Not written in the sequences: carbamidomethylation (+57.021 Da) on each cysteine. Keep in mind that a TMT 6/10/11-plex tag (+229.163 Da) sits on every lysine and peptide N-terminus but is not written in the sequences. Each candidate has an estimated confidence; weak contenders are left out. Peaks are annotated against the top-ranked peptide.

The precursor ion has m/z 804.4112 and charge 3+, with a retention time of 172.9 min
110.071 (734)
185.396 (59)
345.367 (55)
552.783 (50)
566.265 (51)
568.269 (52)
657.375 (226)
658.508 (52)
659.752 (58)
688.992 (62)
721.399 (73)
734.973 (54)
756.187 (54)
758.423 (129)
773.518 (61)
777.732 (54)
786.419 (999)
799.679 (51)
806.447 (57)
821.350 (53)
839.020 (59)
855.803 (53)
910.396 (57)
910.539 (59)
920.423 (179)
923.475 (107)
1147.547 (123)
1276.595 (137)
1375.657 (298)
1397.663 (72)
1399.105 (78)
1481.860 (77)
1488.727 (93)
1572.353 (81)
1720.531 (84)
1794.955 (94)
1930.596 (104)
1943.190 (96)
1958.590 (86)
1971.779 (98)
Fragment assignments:
786.419 → b_5+
110.071 → immonium H
1375.657 → y_12+
657.375 → b_4+
920.423 → y_8+
1276.595 → y_11+
758.423 → a_5+
1147.547 → y_10+
923.475 → b_6+
1488.727 → y_13+
821.350 → y_7+
Peptide call: LANEEHIVENIVSNEMANR
Probability correct: 0.90
Molecular formula: C98[13C]4H168N29[15N]O35S
Error: +0.2 ppm
Taxon: Mytilus galloprovincialis
Precursor neutral mass: 2410.212 Da

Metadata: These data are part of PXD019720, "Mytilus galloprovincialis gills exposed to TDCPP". The sample originates from Mytilus galloprovincialis. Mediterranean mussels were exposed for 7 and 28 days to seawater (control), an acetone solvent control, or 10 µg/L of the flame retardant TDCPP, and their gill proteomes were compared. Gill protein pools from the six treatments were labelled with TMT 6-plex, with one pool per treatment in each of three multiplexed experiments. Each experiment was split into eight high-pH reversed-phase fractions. Sample conditions: run type: fraction series; material: gills; mixed conditions: control, solvent control (acetone) and TDCPP 10 µg/L at 7 and 28 days; extract: high pH reversed-phase peptide fraction; fraction: fraction 3. Proteins were subjected to digestion with trypsin. MS/MS acquired on LTQ Orbitrap Elite.